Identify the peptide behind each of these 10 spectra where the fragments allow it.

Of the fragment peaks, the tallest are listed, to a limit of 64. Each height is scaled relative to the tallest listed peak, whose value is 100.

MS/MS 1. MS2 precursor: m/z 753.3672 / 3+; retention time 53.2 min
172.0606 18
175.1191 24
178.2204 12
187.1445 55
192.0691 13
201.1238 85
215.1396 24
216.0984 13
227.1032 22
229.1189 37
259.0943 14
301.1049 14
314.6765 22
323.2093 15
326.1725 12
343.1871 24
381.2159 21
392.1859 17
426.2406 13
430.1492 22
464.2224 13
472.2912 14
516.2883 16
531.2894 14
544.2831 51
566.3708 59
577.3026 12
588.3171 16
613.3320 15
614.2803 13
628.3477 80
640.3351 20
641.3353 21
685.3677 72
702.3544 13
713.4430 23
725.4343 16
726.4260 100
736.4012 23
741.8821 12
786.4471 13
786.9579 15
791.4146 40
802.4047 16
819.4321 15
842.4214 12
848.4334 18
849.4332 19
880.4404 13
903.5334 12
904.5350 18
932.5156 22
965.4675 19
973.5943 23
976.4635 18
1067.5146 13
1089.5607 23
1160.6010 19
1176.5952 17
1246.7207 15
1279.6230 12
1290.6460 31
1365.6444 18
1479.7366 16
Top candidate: DLYANTVLSGGSTMYPGIAD[Carbamidomethyl]R (0.20); alternatively DLYANTVLSGGSTM[Carbamidomethyl]YPGIADR (0.15); alternatively other (0.65)
Annotation, assuming the first: y1 = 175.1191, a2 = 201.1238, b2 = 229.1189, y6^2 = 343.1871, b3 = 392.1859, y4 = 531.2894, y5 = 588.3171, y6 = 685.3677, y7 = 848.4334, y7 13C = 849.4332, b13 = 1279.6230

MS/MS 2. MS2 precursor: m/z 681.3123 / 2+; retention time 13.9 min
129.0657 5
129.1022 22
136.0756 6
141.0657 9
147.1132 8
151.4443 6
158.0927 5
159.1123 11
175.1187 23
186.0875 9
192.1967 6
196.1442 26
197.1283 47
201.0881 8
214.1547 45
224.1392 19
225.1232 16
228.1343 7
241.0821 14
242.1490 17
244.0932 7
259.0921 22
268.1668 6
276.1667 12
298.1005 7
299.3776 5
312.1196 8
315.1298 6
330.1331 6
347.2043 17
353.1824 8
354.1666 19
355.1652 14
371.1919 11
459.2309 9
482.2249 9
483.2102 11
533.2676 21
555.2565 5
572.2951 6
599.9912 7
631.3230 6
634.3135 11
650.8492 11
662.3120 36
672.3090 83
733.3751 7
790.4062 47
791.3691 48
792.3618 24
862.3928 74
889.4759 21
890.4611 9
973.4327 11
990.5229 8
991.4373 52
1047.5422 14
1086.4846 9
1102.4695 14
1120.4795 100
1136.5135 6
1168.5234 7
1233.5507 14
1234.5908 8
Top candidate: QLEEAEEE[Carbamidomethyl]ATR (0.75); alternatively other (0.25)
Annotation: y1-NH3 = 158.0927, y1 = 175.1187, internal-EA = 201.0881, a2 = 214.1547, b2-H2O = 224.1392, b2-NH3 = 225.1232, internal-EE-H2O = 241.0821, b2 = 242.1490, internal-EE = 259.0921, y2 = 276.1667, y3 = 347.2043, b3-H2O = 353.1824, b3-NH3 = 354.1666, b3 = 371.1919, b4-H2O = 482.2249, b4-NH3 = 483.2102, y4 = 533.2676, y5 = 662.3120, prec-H2O^2 = 672.3090, y7 = 862.3928, y8-H2O = 973.4327, y8 = 991.4373, y9-H2O = 1102.4695, y9 = 1120.4795, y10 = 1233.5507

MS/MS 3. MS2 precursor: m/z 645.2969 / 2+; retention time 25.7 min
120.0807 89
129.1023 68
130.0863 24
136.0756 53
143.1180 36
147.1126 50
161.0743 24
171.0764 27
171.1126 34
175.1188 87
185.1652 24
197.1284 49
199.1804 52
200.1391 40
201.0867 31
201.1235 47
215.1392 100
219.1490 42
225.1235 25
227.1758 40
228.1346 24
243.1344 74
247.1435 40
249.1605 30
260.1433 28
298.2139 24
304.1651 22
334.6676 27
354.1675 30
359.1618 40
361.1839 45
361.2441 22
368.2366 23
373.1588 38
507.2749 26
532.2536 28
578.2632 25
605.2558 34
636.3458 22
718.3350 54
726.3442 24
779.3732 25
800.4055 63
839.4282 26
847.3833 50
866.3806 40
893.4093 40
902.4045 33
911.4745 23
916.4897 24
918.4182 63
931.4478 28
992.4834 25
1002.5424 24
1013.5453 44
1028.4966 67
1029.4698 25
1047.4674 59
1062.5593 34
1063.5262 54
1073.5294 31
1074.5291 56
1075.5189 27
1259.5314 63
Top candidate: ELEAELEDE[Carbamidomethyl]R (0.50); alternatively ELEAELED[Carbamidomethyl]ER (0.15); alternatively ELEAELE[Carbamidomethyl]DER (0.10); alternatively other (0.25)
Annotation, assuming the first: y1 = 175.1188, a2 = 215.1392, b2-H2O = 225.1235, b2 = 243.1344, b3-H2O = 354.1675, y2 = 361.1839, y4 = 605.2558, y5 = 718.3350, y6 = 847.3833, y7 = 918.4182, y8 = 1047.4674

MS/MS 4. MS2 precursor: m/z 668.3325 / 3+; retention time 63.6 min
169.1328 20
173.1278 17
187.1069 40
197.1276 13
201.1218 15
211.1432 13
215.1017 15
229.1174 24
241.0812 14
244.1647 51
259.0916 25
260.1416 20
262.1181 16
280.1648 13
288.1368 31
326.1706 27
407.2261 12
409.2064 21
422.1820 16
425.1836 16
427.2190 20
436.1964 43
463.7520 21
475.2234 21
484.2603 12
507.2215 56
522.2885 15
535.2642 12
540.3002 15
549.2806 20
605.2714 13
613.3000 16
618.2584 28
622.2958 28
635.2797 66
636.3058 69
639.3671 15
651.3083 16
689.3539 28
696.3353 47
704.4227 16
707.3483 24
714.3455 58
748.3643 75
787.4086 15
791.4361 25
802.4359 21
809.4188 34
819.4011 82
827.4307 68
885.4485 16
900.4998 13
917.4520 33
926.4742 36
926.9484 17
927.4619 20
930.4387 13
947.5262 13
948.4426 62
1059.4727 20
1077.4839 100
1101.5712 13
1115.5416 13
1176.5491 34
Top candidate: IC[Propionamide]PVETLVEEAIQC[Carbamidomethyl]AEK (0.75); alternatively other (0.25)
Annotation: internal-PV-CO = 169.1328, internal-PV = 197.1276, internal-VE-CO = 201.1218, internal-VE = 229.1174, internal-EE-H2O = 241.0812, internal-EE = 259.0916, a2 = 260.1416, b2 = 288.1368, internal-PVE = 326.1706, internal-PVET = 427.2190, b4 = 484.2603, y4 = 507.2215, internal-PVETL = 540.3002, b5 = 613.3000, y5-NH3 = 618.2584, y5 = 635.2797, internal-PVETLV = 639.3671, b6-H2O = 696.3353, b6 = 714.3455, y6 = 748.3643, b7-H2O = 809.4188, y7 = 819.4011, b7 = 827.4307, y8-H2O = 930.4387, y8 = 948.4426, y9-H2O = 1059.4727, y9 = 1077.4839, y10 = 1176.5491

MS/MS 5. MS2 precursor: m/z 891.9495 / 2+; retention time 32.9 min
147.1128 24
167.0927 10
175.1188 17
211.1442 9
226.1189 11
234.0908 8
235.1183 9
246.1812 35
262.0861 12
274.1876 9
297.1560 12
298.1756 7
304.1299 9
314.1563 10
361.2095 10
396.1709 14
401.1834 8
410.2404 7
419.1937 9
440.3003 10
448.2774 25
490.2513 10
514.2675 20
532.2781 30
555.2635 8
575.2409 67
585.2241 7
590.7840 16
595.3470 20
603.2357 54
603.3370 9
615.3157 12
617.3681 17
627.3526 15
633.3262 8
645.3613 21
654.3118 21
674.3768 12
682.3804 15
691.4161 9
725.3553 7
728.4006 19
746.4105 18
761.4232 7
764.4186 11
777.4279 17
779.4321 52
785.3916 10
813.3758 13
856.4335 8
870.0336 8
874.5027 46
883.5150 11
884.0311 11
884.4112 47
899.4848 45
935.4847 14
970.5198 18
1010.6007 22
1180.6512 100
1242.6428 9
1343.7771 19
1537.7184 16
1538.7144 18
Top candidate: SC[Propionamide]FGHPLAPQALEDVK (0.75); alternatively other (0.25)
Annotation: y1 = 147.1128, a2 = 234.0908, y2 = 246.1812, b2 = 262.0861, internal-APQ = 297.1560, y3 = 361.2095, internal-LAPQ = 410.2404, y4 = 490.2513, b10^2 = 555.2635, a5 = 575.2409, b5-H2O = 585.2241, b11^2 = 590.7840, b5 = 603.2357, y5 = 603.3370, internal-PQALED = 654.3118, y6 = 674.3768, b7 = 813.3758, b8 = 884.4112, y8 = 899.4848, y9 = 970.5198, y11 = 1180.6512, b14 = 1537.7184, b14 13C = 1538.7144

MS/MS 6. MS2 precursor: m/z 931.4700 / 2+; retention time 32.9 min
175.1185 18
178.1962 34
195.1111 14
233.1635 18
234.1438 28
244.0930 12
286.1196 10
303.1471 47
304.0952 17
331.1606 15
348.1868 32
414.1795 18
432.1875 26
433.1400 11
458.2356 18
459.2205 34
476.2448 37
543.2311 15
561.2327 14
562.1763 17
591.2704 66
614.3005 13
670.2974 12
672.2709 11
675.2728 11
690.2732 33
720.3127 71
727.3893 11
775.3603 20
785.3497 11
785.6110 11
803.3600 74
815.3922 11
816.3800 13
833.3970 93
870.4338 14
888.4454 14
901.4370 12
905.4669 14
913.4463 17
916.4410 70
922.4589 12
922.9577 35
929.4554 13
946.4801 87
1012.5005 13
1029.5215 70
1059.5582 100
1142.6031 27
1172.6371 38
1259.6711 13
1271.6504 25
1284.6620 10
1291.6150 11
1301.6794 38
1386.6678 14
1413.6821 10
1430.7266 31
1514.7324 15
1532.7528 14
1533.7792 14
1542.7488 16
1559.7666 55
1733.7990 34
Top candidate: [Carbamyl]-KMEEEILLLEDQNSK (0.85); alternatively other (0.15)
Formula: C78H132N20O30S
Bonds covered: 12 of 14
Annotation: y2 = 234.1438, internal-DQ = 244.0930, b2-NH3 = 286.1196, b2 = 303.1471, y3-NH3 = 331.1606, y3 = 348.1868, b3-H2O = 414.1795, b3 = 432.1875, y4-H2O = 458.2356, y4-NH3 = 459.2205, y4 = 476.2448, b4 = 561.2327, y5 = 591.2704, b5-H2O = 672.2709, b5 = 690.2732, y6 = 720.3127, a6 = 775.3603, b6-H2O = 785.3497, b6 = 803.3600, y7-H2O = 815.3922, y7-NH3 = 816.3800, y7 = 833.3970, a7 = 888.4454, b7 = 916.4410, prec-H2O^2 = 922.4589, prec-NH3^2 = 922.9577, y8-NH3 = 929.4554, y8 = 946.4801, b8-NH3 = 1012.5005, b8 = 1029.5215, y9 = 1059.5582, b9 = 1142.6031, y10 = 1172.6371, b10 = 1271.6504, y11-NH3 = 1284.6620, y11 = 1301.6794, b11 = 1386.6678, y12 = 1430.7266, b12 = 1514.7324, y13-NH3 = 1542.7488, y13 = 1559.7666

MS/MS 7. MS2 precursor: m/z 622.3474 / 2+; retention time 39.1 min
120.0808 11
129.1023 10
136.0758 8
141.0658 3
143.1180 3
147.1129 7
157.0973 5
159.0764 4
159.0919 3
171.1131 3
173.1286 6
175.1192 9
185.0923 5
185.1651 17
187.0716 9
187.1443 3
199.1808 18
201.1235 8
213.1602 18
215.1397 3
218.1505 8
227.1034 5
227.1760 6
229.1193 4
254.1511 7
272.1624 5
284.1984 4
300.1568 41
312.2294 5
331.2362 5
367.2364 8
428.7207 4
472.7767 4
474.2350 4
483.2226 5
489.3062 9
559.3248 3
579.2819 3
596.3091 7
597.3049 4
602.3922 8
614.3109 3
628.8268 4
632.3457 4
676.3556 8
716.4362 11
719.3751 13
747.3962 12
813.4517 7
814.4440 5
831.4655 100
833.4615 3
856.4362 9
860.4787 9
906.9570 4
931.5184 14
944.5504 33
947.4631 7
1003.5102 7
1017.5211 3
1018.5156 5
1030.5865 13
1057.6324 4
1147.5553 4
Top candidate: ADLIN[Deamidated]NLGTIAK (0.95)
Formula: C54H94N14O19
Bonds covered: 9 of 11
Annotation: y1-H2O = 129.1023, internal-LG-CO = 143.1180, y1 = 147.1129, a2 = 159.0764, internal-LG = 171.1131, b2 = 187.0716, internal-TI-CO = 187.1443, internal-LI-CO = 199.1808, y2-NH3 = 201.1235, internal-TI = 215.1397, y2 = 218.1505, internal-LI = 227.1760, internal-DL = 229.1193, a3 = 272.1624, b3 = 300.1568, y3 = 331.2362, y9^2 = 472.7767, y5 = 489.3062, y6 = 602.3922, y7 = 716.4362, y8-H2O = 813.4517, y8-NH3 = 814.4440, y8 = 831.4655, y9 = 944.5504, y10 = 1057.6324

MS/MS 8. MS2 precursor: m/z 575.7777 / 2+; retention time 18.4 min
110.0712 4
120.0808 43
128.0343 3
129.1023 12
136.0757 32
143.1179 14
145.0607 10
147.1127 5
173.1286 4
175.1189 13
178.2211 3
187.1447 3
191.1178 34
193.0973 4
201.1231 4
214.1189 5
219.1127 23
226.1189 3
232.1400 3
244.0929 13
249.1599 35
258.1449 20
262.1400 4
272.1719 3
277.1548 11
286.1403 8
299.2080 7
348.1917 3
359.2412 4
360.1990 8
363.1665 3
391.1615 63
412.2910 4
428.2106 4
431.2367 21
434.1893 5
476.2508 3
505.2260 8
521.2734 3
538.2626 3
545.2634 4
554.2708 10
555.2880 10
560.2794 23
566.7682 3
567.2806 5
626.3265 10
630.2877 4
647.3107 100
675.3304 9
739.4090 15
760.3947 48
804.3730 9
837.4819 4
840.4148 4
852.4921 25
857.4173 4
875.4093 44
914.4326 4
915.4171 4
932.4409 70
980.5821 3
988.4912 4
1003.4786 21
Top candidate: FAD[Carbamidomethyl]LSEAANR (0.90)
Formula: C48H75N15O18
Bonds covered: 8 of 9
Annotation: immonium F = 120.0808, internal-LS-CO = 173.1286, y1 = 175.1189, a2 = 191.1178, internal-LS = 201.1231, b2 = 219.1127, internal-AD[Carbamidomethyl] = 244.0929, internal-D[Carbamidomethyl]L-CO = 258.1449, internal-D[Carbamidomethyl]L = 286.1403, y3 = 360.1990, a3 = 363.1665, b3 = 391.1615, y4 = 431.2367, y5 = 560.2794, prec-H2O^2 = 566.7682, y6-NH3 = 630.2877, y6 = 647.3107, y7 = 760.3947, y8-H2O = 914.4326, y8-NH3 = 915.4171, y8 = 932.4409, y9 = 1003.4786

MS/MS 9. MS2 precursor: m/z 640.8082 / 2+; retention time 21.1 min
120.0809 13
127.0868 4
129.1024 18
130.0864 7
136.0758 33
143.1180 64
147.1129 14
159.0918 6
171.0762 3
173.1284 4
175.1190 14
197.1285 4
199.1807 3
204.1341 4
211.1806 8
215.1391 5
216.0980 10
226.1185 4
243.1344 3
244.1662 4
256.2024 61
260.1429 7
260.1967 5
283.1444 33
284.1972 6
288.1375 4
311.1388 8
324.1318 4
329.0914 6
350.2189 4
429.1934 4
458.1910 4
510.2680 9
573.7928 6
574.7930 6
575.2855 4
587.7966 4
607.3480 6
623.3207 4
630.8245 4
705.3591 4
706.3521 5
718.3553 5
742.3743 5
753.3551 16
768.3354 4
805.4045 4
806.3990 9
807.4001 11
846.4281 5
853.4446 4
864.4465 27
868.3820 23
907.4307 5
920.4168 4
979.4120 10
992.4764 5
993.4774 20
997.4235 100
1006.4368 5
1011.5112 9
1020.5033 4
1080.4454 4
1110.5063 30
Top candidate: [Carbamidomethyl]-LIEDNEYTAR (0.85); alternatively other (0.15)
Formula: C54H85N15O21
Bonds covered: 6 of 9
Annotation: immonium Y = 136.0758, a1 = 143.1180, y1 = 175.1190, internal-IE-CO = 215.1391, internal-IE = 243.1344, a2 = 256.2024, b2 = 284.1972, y4 = 510.2680, y6 = 753.3551, y7 = 868.3820, y8-H2O = 979.4120, y8 = 997.4235, y9 = 1110.5063

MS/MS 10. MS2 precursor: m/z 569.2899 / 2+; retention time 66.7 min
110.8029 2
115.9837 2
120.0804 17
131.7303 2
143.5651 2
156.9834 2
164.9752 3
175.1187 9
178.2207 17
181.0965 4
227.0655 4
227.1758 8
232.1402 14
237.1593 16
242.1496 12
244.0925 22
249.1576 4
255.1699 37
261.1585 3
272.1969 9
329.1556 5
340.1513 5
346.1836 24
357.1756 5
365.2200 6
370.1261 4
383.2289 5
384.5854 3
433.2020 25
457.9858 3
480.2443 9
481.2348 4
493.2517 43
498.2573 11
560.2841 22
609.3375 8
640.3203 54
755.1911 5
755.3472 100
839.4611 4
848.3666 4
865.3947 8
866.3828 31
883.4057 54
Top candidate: [Formyl]-LLQDFFNGR (0.70); alternatively other (0.30)
Annotation: immonium F = 120.0804, y1 = 175.1187, a2 = 227.1758, y2 = 232.1402, b2-H2O = 237.1593, internal-LQ = 242.1496, internal-QD = 244.0925, b2 = 255.1699, y3-NH3 = 329.1556, y3 = 346.1836, internal-LQD = 357.1756, b3-H2O = 365.2200, b3 = 383.2289, y7-H2O^2 = 433.2020, b4-H2O = 480.2443, y4 = 493.2517, b4 = 498.2573, prec-H2O^2 = 560.2841, y5 = 640.3203, y6 = 755.3472, y7-H2O = 865.3947, y7-NH3 = 866.3828, y7 = 883.4057

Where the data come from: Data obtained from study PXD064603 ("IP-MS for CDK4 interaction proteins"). Organism of origin: Homo sapiens. Flag immunoprecipitation-mass spectrometry was used to find proteins that interact with CDK4, seeking deubiquitinases that control CDK4 stability. HEK-293T cells were transfected with Flag-tagged CDK4 or an empty Flag vector and the anti-Flag pull-downs were compared. The proteins had been digested by trypsin. Measured on Orbitrap Fusion Lumos (HCD).